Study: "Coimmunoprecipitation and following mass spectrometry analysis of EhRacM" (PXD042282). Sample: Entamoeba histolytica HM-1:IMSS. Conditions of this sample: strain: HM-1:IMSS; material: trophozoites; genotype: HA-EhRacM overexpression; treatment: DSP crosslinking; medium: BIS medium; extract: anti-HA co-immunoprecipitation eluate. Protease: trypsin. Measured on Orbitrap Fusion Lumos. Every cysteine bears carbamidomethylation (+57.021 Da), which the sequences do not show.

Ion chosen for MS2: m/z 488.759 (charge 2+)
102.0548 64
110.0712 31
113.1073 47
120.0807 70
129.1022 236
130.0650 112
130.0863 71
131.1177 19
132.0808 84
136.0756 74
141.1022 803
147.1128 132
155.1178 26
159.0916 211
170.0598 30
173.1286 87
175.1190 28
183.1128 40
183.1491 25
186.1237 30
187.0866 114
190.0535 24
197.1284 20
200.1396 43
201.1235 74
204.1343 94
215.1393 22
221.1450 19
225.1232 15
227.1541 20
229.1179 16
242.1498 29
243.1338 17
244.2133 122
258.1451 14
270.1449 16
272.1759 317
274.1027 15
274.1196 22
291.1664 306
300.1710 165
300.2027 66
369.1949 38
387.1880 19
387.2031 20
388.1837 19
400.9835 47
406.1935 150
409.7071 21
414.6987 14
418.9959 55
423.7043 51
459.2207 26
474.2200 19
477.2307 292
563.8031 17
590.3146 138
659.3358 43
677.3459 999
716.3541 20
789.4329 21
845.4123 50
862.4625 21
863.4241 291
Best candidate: IWSIADSGK - firm
Mods: none
Molecular formula: C44H69N11O14
Calculated mass: 975.5025 Da
Observed mass: 975.503 Da
What each peak is:
m/z 129.10: y_1-H2O
m/z 130.09: y_1-NH3
m/z 147.11: y_1
m/z 159.09: imm. W
m/z 173.13: internal SI-CO
m/z 183.11: internal SI-H2O
m/z 186.12: y_2-H2O
m/z 201.12: internal SI
m/z 204.13: y_2
m/z 272.18: a_2
m/z 274.10: internal ADS
m/z 274.12: internal WS
m/z 291.17: y_3
m/z 300.17: b_2
m/z 369.19: b_3-H2O
m/z 387.19: internal SIAD
m/z 387.20: b_3
m/z 388.18: y_4-H2O
m/z 406.19: y_4
m/z 423.70: y_8-NH3^2
m/z 459.22: y_5-H2O
m/z 477.23: y_5
m/z 590.31: y_6
m/z 659.34: y_7-H2O
m/z 677.35: y_7
m/z 845.41: y_8-H2O
m/z 863.42: y_8